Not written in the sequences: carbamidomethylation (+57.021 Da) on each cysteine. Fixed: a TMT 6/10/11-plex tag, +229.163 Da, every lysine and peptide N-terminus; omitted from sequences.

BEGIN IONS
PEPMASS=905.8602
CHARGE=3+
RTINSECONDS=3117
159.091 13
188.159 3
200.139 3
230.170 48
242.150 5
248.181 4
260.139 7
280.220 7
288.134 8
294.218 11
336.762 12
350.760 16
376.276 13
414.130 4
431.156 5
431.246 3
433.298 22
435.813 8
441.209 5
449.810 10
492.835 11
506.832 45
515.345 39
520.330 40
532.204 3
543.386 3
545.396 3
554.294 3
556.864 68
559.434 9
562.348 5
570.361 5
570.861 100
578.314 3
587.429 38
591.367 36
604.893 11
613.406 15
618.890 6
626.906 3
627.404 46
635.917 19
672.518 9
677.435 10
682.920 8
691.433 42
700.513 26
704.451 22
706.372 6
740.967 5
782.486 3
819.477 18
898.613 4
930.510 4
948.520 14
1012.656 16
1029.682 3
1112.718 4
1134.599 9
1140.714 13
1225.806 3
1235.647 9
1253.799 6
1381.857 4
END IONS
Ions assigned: 376.276 y1 | 433.298 y2 | 520.330 y3 | 591.367 y4 | 704.451 y5 | 819.477 y6 | 948.520 y7 | 1134.599 y8 | 1235.647 y9 | 587.429 b1 | 294.218 b1^2 | 700.513 b2 | 350.760 b2^2 | 898.613 b4 | 449.810 b4^2 | 1012.656 b5 | 506.832 b5^2 | 1140.714 b6 | 570.861 b6^2 | 1253.799 b7 | 627.404 b7^2 | 1381.857 b8 | 691.433 b8^2 | 740.967 b9^2 | 930.510 y7-H2O | 562.348 b6-NH3^2 | 618.890 b7-NH3^2 | 682.920 b8-NH3^2 | 782.486 b10-H2O^2 | 559.434 a1 | 672.518 a2 | 1112.718 a6 | 1225.806 a7 | 242.150 int QL | 260.139 int TW-CO | 288.134 int TW | 431.156 int WED | 441.209 int PTNQ | 532.204 int TWED | 554.294 int PTNQL | 159.091 imm. W | 230.170 intact tag
Putative IDs:
#1 KLPTNQLQVTWEDLASGK (prob. 0.99)
Mods: only the fixed ones | Theoretical neutral mass: 2714.5576 Da | Matched intensity: 74% | Protein: Thioredoxin reductase 2, mitochondrial (Txnrd2, Q9Z0J5) | Position in protein: 288-305 | Organism: Rattus norvegicus | Precursor neutral mass: 2714.559 Da | Order taken from the database: P3-T4

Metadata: Species sampled: Rattus norvegicus. Conditions of this sample: material: whole brain. Proteins were proteolysed with trypsin. The instrument in this experiment was Orbitrap Fusion; ions were fragmented by HCD.